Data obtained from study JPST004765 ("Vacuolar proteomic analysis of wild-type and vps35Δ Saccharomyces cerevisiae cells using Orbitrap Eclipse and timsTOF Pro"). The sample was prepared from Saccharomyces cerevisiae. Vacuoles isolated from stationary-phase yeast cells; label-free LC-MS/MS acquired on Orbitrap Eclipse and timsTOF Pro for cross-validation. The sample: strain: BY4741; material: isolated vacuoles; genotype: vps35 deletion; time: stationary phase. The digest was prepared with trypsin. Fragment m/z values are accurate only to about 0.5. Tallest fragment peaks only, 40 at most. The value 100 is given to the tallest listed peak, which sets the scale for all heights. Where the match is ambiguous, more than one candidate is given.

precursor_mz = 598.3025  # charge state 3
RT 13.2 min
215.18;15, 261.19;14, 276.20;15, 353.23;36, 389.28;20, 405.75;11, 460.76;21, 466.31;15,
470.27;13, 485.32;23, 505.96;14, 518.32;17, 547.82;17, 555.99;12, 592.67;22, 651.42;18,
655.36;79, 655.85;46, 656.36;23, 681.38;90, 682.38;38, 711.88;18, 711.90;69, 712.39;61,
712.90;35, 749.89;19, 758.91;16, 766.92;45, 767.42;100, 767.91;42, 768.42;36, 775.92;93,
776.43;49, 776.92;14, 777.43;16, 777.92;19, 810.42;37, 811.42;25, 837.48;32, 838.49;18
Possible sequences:
- EIQLK[+57.0215]ADQEYEIEK - moderate
Peak annotations:
a2	215.18
y2	276.20
b3-H2O	353.23
y3	389.28
y6^2	405.75
y7-H2O^2	460.76
b4-H2O	466.31
y4	518.32
b9-H2O^2	547.82
precursor-H2O^3	592.67
b5-H2O	651.42
y10^2	655.36
y5	681.38
y5 iso1	682.38
y11^2	711.90
y12^2	775.92
y6	810.42